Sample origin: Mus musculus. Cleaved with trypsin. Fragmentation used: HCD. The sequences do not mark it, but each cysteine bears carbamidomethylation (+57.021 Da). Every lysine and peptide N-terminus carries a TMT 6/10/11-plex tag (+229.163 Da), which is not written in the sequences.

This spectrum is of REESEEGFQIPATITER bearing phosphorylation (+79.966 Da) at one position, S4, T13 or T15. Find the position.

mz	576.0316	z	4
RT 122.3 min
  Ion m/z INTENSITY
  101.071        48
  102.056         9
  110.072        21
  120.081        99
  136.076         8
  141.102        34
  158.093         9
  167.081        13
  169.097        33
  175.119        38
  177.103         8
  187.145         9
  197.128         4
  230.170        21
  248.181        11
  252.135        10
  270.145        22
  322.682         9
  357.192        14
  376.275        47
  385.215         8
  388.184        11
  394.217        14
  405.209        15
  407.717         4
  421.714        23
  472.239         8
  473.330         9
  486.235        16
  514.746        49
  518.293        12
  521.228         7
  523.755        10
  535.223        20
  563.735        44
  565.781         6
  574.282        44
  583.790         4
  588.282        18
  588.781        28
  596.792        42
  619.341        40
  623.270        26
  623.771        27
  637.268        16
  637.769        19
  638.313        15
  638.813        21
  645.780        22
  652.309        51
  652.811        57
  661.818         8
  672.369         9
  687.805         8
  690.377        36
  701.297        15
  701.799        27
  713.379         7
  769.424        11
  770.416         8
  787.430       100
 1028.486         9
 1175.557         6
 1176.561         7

Localized to S4: REES[+79.9663]EEGFQIPATITER. Compatible with b7++ at 563.735, y5 at 619.341 and y7 at 787.430: S4. Not compatible: T13. b7++ at 563.735, y5 at 619.341 and y7 at 787.430: consistent with S4, not with T15.

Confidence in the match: confident, 99%
Assigned peaks:
m/z 101.07: immonium Q
m/z 102.06: immonium E
m/z 120.08: immonium F
m/z 141.10: PA-CO internal
m/z 158.09: y1-NH3
m/z 169.10: PA internal
m/z 175.12: y1
m/z 230.17: whole tag
m/z 252.14: PAT-H2O internal
m/z 270.15: PAT internal
m/z 322.68: b3++
m/z 357.19: b4-H3PO4++
m/z 385.22: y7-H2O++
m/z 388.18: y3-NH3
m/z 394.22: y7++
m/z 405.21: y3
m/z 421.71: b5-H3PO4++
m/z 486.24: b6-H3PO4++
m/z 514.75: b7-H3PO4++
m/z 518.29: y4
m/z 535.22: b6++
m/z 563.74: b7++
m/z 588.28: b8-H3PO4++
m/z 619.34: y5
m/z 637.27: b8++
m/z 637.77: b8++ isotope
m/z 652.31: b9-H3PO4++
m/z 652.81: b9-H3PO4++ isotope
m/z 672.37: y6-H2O
m/z 690.38: y6
m/z 701.30: b9++
m/z 713.38: b4-H3PO4
m/z 769.42: y7-H2O
m/z 787.43: y7
m/z 1028.49: b7-H3PO4
m/z 1175.56: b8-H3PO4
m/z 1176.56: b8-H3PO4 isotope